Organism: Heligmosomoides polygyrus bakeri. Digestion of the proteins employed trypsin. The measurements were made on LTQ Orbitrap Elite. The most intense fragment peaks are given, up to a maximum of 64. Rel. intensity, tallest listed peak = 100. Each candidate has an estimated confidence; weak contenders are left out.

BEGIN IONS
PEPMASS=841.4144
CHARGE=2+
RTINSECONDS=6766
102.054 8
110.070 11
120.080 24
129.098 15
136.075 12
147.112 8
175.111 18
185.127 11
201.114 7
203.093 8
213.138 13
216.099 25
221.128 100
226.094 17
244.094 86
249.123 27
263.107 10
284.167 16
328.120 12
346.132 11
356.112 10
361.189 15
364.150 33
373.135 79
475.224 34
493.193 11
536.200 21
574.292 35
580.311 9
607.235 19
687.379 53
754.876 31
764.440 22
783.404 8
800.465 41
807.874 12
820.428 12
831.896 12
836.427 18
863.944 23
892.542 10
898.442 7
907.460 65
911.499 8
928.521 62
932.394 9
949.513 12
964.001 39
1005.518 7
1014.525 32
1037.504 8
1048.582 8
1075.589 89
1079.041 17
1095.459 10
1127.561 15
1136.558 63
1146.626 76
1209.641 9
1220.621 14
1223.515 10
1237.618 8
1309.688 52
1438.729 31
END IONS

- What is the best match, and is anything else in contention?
  1. NEEYAFQILVNGER: very high, 99%

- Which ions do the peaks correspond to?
  * 102.054 = E immonium
* 120.080 = F immonium
* 136.075 = Y immonium
* 216.099 = a2
* 244.094 = b2
* 356.112 = b3-NH3
* 364.150 = internal EYA
* 373.135 = b3
* 475.224 = y4
* 493.193 = internal EEYA
* 536.200 = b4
* 574.292 = y5
* 607.235 = b5
* 687.379 = y6
* 800.465 = y7
* 911.499 = y8-NH3
* 928.521 = y8
* 1075.589 = y9
* 1146.626 = y10
* 1309.688 = y11
* 1438.729 = y12
Further peaks fit a co-eluting peptide: VIFVQYC(+45.99)PDEAPVR, 2+, precursor 841.41. Ions: y7 783.404, y8 932.394, y9 1095.459, y10 1223.515